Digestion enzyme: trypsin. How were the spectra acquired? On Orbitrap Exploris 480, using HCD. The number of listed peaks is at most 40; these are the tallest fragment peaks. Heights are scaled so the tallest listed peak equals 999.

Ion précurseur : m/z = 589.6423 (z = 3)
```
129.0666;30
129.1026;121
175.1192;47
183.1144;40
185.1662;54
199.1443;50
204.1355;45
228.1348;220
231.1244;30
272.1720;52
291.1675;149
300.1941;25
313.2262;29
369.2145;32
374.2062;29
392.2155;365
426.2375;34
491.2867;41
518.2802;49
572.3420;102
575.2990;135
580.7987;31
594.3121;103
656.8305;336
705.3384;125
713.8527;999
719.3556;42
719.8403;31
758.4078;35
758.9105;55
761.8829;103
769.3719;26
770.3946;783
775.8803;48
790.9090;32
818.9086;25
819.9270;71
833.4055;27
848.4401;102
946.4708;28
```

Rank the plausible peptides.
AGVINYNGRLDANHPR
Assignment confidence: 99%

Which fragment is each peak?
129.0666 b2, 175.1192 y1, 228.1348 b3, 272.1720 y2, 518.2802 y9(2+), 575.2990 y10(2+), 594.3121 y5, 656.8305 y11(2+), 705.3384 y12-17(2+), 713.8527 y12(2+), 761.8829 y13-17(2+), 770.3946 y13(2+), 819.9270 y14(2+), 848.4401 y15(2+)

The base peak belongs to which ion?
Peak at m/z 713.8527, assigned y12(2+): the last 12 residues (NYNGRLDANHPR), charge 2+.

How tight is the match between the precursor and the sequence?
Compared with the calculated m/z (589.6397), the error amounts to +4.4 ppm.

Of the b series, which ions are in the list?
b2 and b3.